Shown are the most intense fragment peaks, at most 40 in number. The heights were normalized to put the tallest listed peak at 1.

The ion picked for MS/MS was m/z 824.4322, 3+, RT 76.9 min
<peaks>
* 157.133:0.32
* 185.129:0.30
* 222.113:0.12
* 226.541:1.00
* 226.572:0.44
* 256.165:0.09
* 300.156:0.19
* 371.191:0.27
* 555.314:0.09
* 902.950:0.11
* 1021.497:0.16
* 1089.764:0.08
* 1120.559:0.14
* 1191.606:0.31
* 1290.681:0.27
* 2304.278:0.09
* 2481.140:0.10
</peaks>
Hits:
  AIADLAIANDNVVAVDC(cam)DLKGSVK 90%
Mods: carbamidomethylation on C17; Calculated monoisotopic mass: 2470.2737 Da; Share of listed intensity explained: 53%; Cleavages seen: 8 of 23; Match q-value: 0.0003; Observed mass: 2470.275 Da; Stretches of unproven order: A1-I2, L5-A6, I7-V12, D16-K24
What each peak is:
mz,ion
1021.50,y9
1120.56,y10 +V
1191.61,y11 +A
1290.68,y12 +V
185.13,b2 +AI
256.17,b3 +A
371.19,b4 +D
555.31,b6 +LA
157.13,a2
300.16,internal IAD

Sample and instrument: The sample was prepared from Fervidobacterium changbaicum. The proteins were cleaved with trypsin. Data acquired on Orbitrap Exploris 480.